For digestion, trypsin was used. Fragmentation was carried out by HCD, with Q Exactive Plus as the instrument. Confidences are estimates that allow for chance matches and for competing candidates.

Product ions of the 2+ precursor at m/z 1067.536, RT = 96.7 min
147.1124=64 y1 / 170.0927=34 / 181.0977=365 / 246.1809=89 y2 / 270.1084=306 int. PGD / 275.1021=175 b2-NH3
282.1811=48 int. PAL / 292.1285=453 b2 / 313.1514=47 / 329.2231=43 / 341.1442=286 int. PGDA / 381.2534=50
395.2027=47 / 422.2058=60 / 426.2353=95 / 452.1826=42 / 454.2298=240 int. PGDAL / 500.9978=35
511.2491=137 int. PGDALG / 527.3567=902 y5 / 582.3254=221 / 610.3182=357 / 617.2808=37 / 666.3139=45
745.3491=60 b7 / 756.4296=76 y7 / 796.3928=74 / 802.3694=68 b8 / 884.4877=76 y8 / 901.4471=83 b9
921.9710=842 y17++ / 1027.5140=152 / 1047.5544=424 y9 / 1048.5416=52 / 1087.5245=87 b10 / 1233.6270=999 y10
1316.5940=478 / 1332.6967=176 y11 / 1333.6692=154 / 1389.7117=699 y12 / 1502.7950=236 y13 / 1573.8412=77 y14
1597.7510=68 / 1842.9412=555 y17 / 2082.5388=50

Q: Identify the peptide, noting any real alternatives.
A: YQPGDALGVWYQNDPALVK
P(correct): 0.99

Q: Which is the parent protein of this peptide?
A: Sulfite reductase [NADPH] flavoprotein alpha-component (cysJ, Q8X7U1), residues 270 to 288.